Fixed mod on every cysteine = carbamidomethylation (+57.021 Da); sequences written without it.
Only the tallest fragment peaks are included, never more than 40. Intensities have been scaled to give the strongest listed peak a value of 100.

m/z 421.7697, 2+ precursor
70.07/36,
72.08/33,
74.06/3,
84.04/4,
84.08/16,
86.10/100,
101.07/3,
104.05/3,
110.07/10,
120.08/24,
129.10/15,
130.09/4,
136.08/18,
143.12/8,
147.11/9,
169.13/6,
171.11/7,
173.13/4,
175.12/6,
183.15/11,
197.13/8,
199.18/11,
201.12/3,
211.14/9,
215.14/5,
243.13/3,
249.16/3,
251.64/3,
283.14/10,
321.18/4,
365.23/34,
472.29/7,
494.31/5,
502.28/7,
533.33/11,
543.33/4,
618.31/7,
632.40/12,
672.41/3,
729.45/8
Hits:
1. LPVLVSSK | 98%
Mods: none | Formula: C39H71N9O11 | Calculated monoisotopic mass: 841.5273 Da | Precursor error: -2.9 ppm | Share of listed intensity explained: 66% | Backbone bonds with an ion: 5 of 7 | Protein match: C2 domain-containing protein (CNAG_00522, J9VEZ2) | Protein positions: 938-945 | Protein's organism: Cryptococcus neoformans | Residues the ladder does not order: L4-V5
Peaks accounted for: [(70.07, "Imm-P"), (72.08, "Imm-V"), (84.08, "Imm-K-NH3"), (86.10, "Imm-L/I"), (129.10, "y1-H2O"), (130.09, "y1-NH3"), (147.11, "y1"), (169.13, "internal PV-CO"), (183.15, "a2"), (197.13, "internal PV"), (211.14, "b2"), (321.18, "y3"), (365.23, "y7 2+"), (533.33, "y5"), (632.40, "y6"), (729.45, "y7")]

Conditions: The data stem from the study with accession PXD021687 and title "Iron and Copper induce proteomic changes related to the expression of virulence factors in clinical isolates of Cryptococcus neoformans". The sample was sourced from Cryptococcus neoformans VNI. Conditions of this sample: strain: clinical isolate 2807 (VNI); material: cytoplasmic protein extract of yeast cells; medium: minimal medium. Protein cleavage by trypsin. Instrument of acquisition: Q Exactive HF.